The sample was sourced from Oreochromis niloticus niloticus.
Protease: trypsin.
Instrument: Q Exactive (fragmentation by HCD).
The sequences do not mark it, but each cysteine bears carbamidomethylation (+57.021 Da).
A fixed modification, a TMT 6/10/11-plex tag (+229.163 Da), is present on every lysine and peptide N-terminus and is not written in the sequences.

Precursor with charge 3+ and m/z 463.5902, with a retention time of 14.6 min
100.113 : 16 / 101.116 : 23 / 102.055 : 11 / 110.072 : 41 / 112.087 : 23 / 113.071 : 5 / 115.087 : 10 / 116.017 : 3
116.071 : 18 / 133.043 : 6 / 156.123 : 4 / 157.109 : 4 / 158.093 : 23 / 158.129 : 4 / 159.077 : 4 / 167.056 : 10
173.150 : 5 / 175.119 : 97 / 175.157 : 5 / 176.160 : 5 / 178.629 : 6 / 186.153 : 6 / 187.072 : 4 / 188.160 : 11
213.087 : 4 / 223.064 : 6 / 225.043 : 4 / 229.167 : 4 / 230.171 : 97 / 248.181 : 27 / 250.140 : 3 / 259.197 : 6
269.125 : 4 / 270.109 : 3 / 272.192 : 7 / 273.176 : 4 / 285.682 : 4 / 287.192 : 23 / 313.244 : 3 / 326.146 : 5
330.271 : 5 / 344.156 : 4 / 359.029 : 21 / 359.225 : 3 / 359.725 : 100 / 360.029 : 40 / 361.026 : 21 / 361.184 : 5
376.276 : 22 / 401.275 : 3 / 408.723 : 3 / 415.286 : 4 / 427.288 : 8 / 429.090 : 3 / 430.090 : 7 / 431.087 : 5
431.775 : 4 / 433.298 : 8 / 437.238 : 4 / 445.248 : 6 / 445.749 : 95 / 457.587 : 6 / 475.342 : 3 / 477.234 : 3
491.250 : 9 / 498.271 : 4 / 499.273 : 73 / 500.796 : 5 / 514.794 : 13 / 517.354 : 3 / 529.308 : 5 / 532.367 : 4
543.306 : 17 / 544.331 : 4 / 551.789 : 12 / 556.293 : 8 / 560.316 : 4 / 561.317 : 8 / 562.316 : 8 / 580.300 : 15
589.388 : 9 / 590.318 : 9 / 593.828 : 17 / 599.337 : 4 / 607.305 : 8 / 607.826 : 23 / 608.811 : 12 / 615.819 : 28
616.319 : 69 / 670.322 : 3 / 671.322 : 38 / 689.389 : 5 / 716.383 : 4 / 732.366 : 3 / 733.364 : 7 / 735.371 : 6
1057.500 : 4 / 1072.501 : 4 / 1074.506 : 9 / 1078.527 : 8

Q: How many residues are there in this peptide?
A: Residue count: 9.

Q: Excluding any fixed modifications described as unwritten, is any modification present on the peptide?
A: No, none.

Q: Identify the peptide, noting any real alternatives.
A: GPDGDKGER, firm, 99%

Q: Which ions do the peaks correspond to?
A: 359.725 y(4)^2 | 230.171 whole tag | 175.119 y(1) | 445.749 y(6)^2 | 499.273 b(3) | 671.322 b(5) | 607.826 b(8)^2 | 158.093 y(1)-NH3 | 287.192 b(1) | 112.087 Imm-R-NH3 | 543.306 b(7)^2 | 514.794 b(6)^2 | 551.789 y(8)^2 | 102.055 Imm-E | 556.293 b(4) | 259.197 a(1) | 457.587 precursor-H2O^3 | 361.184 y(3) | 157.109 y(1)-H2O | 544.331 internal KGE | 437.238 y(6)-NH3^2 | 344.156 y(3)-NH3 | 408.723 y(5)-NH3^2 | 270.109 internal PDG

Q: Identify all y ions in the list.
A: y1, y3, y4, y6 and y8.

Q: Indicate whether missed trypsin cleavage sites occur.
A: 1, after K6.

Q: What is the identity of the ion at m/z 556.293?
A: The annotation at m/z 556.293 is b(4), which stands for the first 4 residues (GPDG), charge 1+.

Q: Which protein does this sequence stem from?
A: Collagen type VI alpha 1 chain (COL6A1, A0A669E637), residues 350 to 358.